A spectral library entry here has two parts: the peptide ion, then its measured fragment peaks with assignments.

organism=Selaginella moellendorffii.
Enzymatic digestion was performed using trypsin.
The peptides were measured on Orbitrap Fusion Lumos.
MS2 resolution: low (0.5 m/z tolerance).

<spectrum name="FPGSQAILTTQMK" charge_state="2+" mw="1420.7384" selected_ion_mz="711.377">
<mz>376.32 500.39 544.49 571.47 588.57 608.54 609.62 615.60 629.56 638.28 639.06 643.40 645.37 647.45 662.37 663.54 670.97 671.60 673.38 678.81 680.20 681.18 683.62 684.83 689.77 690.61 691.73 693.74 694.55 696.54 699.35 700.13 701.20 702.36 703.18 721.57 722.65 760.58 761.53 774.56 775.59 776.79 815.71 834.70 835.78 861.64 862.63 875.69 876.61 877.56 887.31 888.28 890.64 905.71 906.75 964.71 1033.86 1047.70 1048.71 1148.78 1149.74 1163.82 1177.84 1178.83</mz>
<intensity>82 111 71 96 75 169 74 72 133 550 85 78 170 125 87 284 83 113 75 72 361 91 92 98 241 127 100 351 241 130 116 152 114 586 1000 162 87 812 378 120 102 88 95 173 100 471 171 103 101 72 221 89 80 227 151 85 100 359 162 350 188 76 168 106</intensity>
<ann>"" "b5-NH3" "" "b6-NH3" "b6" "y5" "y5 13C" "" "" "y12^2+" "" "" "" "" "" "" "" "" "" "" "" "" "b7-H2O" "" "" "" "" "" "" "" "" "" "" "prec-H2O^2+" "" "y6" "y6 13C" "" "" "" "" "" "" "y7" "y7 13C" "" "" "" "" "" "" "" "" "y8" "y8 13C" "" "y9" "" "" "" "" "" "y11" "y11 13C"</ann>
</spectrum>
Posterior probability: 99%

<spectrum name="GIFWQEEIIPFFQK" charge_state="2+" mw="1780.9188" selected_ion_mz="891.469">
<mz>422.40 615.46 648.62 655.61 666.52 667.63 733.17 760.73 761.51 766.17 779.61 780.65 795.50 801.45 807.34 811.05 821.05 824.74 833.55 856.55 857.52 862.06 866.15 870.91 872.86 873.66 874.43 875.52 879.88 881.60 926.75 942.68 946.67 951.53 986.65 1003.78 1004.73 1016.80 1021.87 1022.87 1044.71 1045.74 1070.49 1071.98 1081.95 1088.83 1090.72 1096.24 1098.78 1099.86 1116.77 1117.84 1126.32 1133.77 1142.94 1143.95 1150.90 1151.89 1213.33 1231.00 1273.64 1279.05 1361.02 1508.00</mz>
<intensity>41 36 37 36 1000 201 114 49 69 36 258 88 47 54 49 43 39 46 50 35 59 36 45 49 109 156 75 46 63 51 61 44 54 51 49 231 74 37 95 47 39 40 54 37 38 89 37 35 64 48 804 262 41 39 85 44 138 51 36 40 36 73 85 62</intensity>
<ann>"y3" "b5-NH3" "y5-H2O" "" "y5" "y5 13C" "y11^2+" "" "b6" "" "y6" "y6 13C" "" "" "" "" "" "" "" "" "" "" "" "" "" "b7-NH3" "" "" "" "" "" "" "" "" "b8-NH3" "b8" "" "" "y8" "y8 13C" "" "" "" "" "" "a9" "" "" "b9-H2O" "" "b9" "b9 13C" "" "y9-NH3" "" "" "y9" "y9 13C" "" "" "" "y10" "b11" "b12"</ann>
</spectrum>
Posterior probability: 99%

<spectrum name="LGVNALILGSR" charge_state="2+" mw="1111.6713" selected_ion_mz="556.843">
<mz>203.25 262.27 319.27 384.27 410.38 427.38 432.35 433.41 438.40 452.41 455.51 456.34 471.98 491.51 498.11 499.05 503.51 504.39 510.65 512.05 512.92 522.60 523.50 528.50 529.48 538.71 539.45 543.83 544.52 545.52 546.50 547.67 548.55 550.31 568.45 584.45 585.43 653.61 658.62 659.58 664.58 665.66 666.87 681.59 682.57 695.52 712.33 718.32 721.57 729.64 730.71 735.22 777.66 778.68 794.66 795.67 843.71 844.69 851.72 909.64 910.63 911.59 942.90 999.85</mz>
<intensity>12 19 132 23 28 14 164 38 58 18 164 34 52 15 80 18 122 18 14 1000 152 15 40 82 34 17 22 12 22 201 48 227 105 15 40 107 32 13 183 58 60 27 13 110 39 13 15 14 20 83 30 37 42 21 151 63 160 57 22 153 103 29 21 29</intensity>
<ann>"" "y2" "y3" "b4" "" "" "y4" "y4 13C" "b5-NH3" "" "b5" "b5 13C" "y9^2+" "" "" "" "" "" "" "" "" "" "" "y5-NH3" "y5-NH3 13C" "" "" "" "" "y5" "y5 13C" "" "" "" "b6" "" "" "" "y6" "y6 13C" "b7-NH3" "b7-NH3 13C" "" "b7" "b7 13C" "" "" "" "" "y7" "y7 13C" "" "b8-NH3" "b8-NH3 13C" "b8" "b8 13C" "y8" "y8 13C" "b9" "" "" "" "" "y10"</ann>
</spectrum>
Posterior probability: 99%